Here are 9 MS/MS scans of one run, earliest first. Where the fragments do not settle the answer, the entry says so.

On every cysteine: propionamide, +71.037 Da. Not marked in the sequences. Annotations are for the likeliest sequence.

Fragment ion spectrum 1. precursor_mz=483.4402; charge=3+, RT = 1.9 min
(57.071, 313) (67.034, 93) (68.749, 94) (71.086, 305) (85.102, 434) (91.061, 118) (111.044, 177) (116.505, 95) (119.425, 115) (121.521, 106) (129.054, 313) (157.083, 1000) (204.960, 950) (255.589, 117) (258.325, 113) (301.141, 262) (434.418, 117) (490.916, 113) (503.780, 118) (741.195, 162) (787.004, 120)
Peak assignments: no assignments
Interpretation: no confident match
Measured neutral mass: 1447.299 Da

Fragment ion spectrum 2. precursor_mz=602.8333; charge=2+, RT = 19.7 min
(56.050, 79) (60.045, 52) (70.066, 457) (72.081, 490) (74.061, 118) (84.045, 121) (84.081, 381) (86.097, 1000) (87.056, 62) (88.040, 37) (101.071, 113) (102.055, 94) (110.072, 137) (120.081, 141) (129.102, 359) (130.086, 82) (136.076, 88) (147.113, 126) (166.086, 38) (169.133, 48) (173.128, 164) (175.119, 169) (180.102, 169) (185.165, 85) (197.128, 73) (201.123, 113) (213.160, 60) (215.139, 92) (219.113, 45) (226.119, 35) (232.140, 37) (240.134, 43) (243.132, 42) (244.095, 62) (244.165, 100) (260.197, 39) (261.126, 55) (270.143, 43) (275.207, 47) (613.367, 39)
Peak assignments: no assignments
Interpretation: not identified
Measured neutral mass: 1203.652 Da

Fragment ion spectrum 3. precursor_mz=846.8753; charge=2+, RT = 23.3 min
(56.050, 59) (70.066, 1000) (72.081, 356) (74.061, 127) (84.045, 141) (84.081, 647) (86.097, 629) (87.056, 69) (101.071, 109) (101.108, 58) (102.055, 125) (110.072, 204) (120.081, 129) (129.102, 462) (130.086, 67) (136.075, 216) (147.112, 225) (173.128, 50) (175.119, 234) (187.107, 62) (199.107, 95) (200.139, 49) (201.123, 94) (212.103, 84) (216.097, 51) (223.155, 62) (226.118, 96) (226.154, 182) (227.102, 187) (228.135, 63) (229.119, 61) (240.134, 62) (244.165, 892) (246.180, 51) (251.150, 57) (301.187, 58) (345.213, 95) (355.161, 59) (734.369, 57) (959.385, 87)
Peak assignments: 147.112: y1 | 244.165: y2 | 345.213: y3 | 734.369: y6 | 959.385: b7 | 129.102: y1-18 | 130.086: y1-17 | 226.154: y2-18 | 87.056: a1 | 70.066: imm. P | 74.061: imm. T | 84.045: imm. E-18 | 84.081: imm. K-17 | 101.108: imm. K | 102.055: imm. E | 136.075: imm. Y
Interpretation: NREEEWDPEYTPK (0.70) / another sequence or form (0.30)
Measured neutral mass: 1691.736 Da

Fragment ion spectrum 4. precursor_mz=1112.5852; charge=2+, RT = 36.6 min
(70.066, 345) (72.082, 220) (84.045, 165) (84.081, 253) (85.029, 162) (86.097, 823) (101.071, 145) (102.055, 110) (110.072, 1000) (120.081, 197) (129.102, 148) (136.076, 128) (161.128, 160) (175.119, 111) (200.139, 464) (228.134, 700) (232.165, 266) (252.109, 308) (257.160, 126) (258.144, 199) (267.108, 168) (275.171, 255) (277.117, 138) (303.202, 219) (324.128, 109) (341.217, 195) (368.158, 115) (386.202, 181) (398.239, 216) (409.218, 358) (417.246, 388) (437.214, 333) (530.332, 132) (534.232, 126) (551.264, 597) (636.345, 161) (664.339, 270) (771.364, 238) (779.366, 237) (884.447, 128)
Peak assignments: no assignments
Interpretation: no peptide assigned
Measured neutral mass: 2223.156 Da

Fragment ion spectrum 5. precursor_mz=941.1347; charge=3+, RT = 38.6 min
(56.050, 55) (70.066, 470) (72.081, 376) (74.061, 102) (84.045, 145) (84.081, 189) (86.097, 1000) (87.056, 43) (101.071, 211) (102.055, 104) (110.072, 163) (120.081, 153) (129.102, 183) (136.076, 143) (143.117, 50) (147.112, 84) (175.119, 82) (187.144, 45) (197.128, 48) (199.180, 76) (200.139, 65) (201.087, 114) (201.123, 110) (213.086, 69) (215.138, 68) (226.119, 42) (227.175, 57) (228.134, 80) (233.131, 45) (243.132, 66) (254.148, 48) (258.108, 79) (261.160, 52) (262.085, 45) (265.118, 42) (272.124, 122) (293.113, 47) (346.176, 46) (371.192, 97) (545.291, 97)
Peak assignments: no assignments
Interpretation: unknown
Measured neutral mass: 2820.382 Da

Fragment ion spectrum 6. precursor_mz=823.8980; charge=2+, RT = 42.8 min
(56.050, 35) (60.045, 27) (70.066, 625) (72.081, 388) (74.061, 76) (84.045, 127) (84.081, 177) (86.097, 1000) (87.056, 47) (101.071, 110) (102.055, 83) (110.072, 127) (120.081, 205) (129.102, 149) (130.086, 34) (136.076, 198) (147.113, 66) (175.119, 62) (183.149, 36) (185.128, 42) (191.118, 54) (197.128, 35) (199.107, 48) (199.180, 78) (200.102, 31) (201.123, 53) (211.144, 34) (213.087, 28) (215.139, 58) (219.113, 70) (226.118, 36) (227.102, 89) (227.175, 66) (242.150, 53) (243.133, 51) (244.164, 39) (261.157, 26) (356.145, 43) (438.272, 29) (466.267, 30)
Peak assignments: no assignments
Interpretation: unassigned
Measured neutral mass: 1645.781 Da

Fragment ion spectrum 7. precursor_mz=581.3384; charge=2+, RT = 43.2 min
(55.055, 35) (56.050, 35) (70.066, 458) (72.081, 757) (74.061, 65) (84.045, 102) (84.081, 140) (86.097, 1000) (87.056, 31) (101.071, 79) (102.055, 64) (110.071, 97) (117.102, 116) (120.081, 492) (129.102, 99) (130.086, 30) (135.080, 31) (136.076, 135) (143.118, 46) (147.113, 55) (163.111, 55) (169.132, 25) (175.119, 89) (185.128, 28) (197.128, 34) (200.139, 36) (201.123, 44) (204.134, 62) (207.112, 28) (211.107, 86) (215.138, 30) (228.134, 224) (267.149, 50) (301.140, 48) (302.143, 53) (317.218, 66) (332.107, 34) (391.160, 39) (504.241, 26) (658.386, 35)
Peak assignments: no assignments
Interpretation: unassigned
Measured neutral mass: 1160.662 Da

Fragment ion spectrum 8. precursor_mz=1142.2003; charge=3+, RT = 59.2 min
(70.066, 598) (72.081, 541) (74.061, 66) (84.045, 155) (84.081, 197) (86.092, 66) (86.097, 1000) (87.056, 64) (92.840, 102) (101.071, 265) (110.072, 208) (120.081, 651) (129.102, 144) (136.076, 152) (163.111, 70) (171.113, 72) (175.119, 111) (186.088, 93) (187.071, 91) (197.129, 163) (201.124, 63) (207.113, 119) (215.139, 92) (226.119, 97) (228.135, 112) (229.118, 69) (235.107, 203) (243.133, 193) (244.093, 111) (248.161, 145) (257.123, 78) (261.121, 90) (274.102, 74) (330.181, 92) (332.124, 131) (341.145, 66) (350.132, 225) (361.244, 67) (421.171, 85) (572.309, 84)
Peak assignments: no assignments
Interpretation: no reliable match
Measured neutral mass: 3423.579 Da

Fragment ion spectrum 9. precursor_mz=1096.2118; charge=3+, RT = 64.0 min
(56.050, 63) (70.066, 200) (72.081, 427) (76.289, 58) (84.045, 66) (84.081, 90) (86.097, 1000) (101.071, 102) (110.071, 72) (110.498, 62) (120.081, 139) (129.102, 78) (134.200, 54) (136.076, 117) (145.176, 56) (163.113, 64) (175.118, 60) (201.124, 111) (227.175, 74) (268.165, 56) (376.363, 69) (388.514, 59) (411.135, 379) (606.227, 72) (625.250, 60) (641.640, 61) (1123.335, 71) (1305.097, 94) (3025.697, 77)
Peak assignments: no assignments
Interpretation: unknown
Measured neutral mass: 3285.614 Da

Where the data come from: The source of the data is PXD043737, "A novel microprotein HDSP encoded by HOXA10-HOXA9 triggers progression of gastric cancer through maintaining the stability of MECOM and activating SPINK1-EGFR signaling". The sample was sourced from Homo sapiens. The study asks whether the long noncoding RNA HOXA10-HOXA9 encodes a microprotein (HDSP) and how it drives gastric cancer. Mass spectrometry was used to confirm the endogenous HDSP peptide from gel bands of gastric cancer cells or specimens, to find proteins that bind HDSP or MECOM by Flag pull-down, and to find HLA-bound HDSP peptides. Proteolysis was carried out with trypsin. Mass spectrometer: Q Exactive HF. Fragmentation method: HCD.